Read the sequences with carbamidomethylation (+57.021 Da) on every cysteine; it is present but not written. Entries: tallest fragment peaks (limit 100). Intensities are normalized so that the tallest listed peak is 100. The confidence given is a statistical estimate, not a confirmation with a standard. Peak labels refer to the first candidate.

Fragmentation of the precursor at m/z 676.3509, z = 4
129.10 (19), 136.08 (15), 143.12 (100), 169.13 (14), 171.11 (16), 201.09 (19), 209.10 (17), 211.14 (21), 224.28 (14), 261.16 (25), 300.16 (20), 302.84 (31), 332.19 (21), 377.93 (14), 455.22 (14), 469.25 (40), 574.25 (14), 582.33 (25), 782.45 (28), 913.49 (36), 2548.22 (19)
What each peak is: 129.10: y1-H2O, 143.12: a2, 171.11: b2, 201.09: internal-AE, 209.10: internal-HA, 211.14: internal-IP, 261.16: y3, 300.16: internal-AEV, 332.19: y4, 469.25: y5, 582.33: y6, 782.45: y8, 913.49: y9
Candidates:
1. GIPTGIHEEEGVSAAEVIMTVLHAGGK: probable, 90%
Modifications: none; Molecular formula: C117H192N32O39S; Calculated mass: 2701.3745 Da; Error: -0.0 ppm; Intensity explained: 74%; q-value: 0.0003; Species: Proteus mirabilis

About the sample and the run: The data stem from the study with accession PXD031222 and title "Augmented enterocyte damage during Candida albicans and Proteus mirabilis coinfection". The study's record names Candida albicans and Proteus mirabilis HI4320. The sample: strain: HI4320; medium: KBM cell culture medium; treatment: none (unconditioned medium); time: 5 h. The sample was digested using trypsin. Spectra from Q Exactive HF.